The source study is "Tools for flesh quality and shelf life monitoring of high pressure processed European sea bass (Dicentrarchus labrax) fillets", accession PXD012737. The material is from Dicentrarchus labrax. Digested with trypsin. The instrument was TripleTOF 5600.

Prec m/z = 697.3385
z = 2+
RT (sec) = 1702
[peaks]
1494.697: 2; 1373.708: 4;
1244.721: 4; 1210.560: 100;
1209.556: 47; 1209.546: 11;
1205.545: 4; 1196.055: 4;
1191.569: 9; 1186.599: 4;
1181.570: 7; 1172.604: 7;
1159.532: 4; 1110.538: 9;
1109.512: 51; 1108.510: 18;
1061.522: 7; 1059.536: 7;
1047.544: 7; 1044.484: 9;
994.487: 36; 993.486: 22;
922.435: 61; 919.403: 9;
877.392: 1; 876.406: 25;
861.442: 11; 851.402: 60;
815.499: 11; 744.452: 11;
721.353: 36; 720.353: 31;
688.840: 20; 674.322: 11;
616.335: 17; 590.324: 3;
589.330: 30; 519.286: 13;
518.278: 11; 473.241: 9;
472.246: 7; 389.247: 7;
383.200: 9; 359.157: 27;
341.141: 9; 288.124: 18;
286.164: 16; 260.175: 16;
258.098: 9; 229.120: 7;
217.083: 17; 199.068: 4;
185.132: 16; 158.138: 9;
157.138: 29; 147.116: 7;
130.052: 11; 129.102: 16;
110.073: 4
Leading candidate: AITDAAMMAEELK 0.99
PTMs: none | Mass error: -0.3 ppm | Share of listed intensity explained: 43% | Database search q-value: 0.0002
Peak labels:
y1-H2O 129.102
y1 147.116
a2 157.138
b2 185.132
int. TDAA 359.157
b4-H2O 383.200
y3 389.247
b5 472.246
y4 518.278
y5 589.330
b7 674.322
precursor-NH3++ 688.840
y6 720.353
y7 851.402
b9 876.406
y8 922.435
y9 993.486
y10 1108.510
y11-H2O 1191.569
y11 1209.546